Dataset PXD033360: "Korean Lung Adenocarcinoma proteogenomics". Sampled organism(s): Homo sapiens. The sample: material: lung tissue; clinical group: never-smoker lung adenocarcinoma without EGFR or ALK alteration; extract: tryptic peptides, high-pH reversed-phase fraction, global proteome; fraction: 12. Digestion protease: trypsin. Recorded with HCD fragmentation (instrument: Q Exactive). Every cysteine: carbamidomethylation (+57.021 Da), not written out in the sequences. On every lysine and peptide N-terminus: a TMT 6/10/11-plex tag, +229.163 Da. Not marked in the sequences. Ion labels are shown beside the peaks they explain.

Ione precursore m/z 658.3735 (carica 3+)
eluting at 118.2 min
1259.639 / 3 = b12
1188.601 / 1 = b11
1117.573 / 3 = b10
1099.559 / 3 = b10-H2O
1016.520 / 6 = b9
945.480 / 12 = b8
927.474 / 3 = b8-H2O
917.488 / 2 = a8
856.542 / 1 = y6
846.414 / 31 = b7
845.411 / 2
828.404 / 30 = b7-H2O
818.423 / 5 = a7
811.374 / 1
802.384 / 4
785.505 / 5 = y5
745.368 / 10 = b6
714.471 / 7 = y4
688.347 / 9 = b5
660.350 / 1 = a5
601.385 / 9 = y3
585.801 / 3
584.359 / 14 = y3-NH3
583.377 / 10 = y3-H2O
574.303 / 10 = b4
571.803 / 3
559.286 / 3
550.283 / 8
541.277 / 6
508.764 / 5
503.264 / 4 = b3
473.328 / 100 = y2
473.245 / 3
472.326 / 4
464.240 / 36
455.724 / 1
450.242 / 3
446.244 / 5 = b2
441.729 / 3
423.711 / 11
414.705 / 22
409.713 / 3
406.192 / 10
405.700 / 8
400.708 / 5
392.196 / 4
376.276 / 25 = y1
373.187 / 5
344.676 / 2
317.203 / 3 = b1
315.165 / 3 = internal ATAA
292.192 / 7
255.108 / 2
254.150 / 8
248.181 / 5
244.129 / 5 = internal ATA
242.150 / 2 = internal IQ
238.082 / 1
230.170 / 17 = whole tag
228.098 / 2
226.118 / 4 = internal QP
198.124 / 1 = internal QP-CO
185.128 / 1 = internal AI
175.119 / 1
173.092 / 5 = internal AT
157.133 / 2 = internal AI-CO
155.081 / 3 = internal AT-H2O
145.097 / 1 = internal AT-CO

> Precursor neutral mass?
Computed: 1972.099 Da. Method: (m/z − 1.00728) × 3.

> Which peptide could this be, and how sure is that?
SEGANGTVATAAIQPK
Estimated probability: 0.99

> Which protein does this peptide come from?
SH3 domain-containing kinase-binding protein 1 (SH3KBP1, Q96B97), residues 193 to 208.

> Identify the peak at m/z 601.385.
Peak at m/z 601.385, assigned y3: the last 3 residues (QPK), charge 1+.

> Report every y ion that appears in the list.
y1, y2, y3, y4, y5 and y6.